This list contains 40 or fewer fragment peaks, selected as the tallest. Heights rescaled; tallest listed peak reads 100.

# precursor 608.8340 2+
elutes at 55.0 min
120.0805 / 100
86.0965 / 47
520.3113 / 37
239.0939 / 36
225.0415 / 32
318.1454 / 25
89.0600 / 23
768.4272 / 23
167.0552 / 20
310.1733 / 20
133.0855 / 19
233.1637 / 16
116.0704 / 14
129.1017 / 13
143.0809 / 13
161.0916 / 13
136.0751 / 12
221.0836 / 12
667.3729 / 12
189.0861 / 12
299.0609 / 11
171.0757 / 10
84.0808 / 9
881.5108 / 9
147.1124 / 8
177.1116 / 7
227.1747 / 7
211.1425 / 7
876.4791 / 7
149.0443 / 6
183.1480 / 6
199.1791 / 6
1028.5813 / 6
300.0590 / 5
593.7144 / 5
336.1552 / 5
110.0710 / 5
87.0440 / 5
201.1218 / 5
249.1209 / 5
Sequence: STFLTFPIYK 0.99
Chemical formula: C61H89N11O15
Precursor mass error: -0.4 ppm
Matched intensity: 60%
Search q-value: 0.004
Protein: Solute carrier family 25 member 53 (SLC25A53, Q5H9E4)
Protein positions: 41-50
Protein's organism: Homo sapiens
Precursor neutral mass: 1215.653 Da
Residues the ladder does not order: S1-T2, P7-I8
What each peak is: 147.1124 -> y1+ | 310.1733 -> y2+ | 520.3113 -> y4+ | 667.3729 -> y5+ | 768.4272 -> y6+ | 881.5108 -> y7+ | 1028.5813 -> y8+ | 189.0861 -> b2+ | 336.1552 -> b3+ | 129.1017 -> y1-H2O+ | 171.0757 -> b2-H2O+ | 318.1454 -> b3-H2O+ | 161.0916 -> a2+ | 183.1480 -> internal PI-CO | 211.1425 -> internal PI | 249.1209 -> internal TF | 84.0808 -> imm. K-NH3 | 86.0965 -> imm. L/I | 120.0805 -> imm. F | 136.0751 -> imm. Y

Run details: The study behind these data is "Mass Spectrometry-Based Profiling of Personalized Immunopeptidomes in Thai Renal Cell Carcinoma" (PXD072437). The sample was sourced from Homo sapiens. Experimental condition: material: kidney tumour tissue; clinical group: renal cell carcinoma; extract: HLA class I immunopeptides (W6/32 immunoprecipitation); fraction: 8. The peptides under study were measured in the absence of a protease digestion step. Instrument = Q Exactive HF.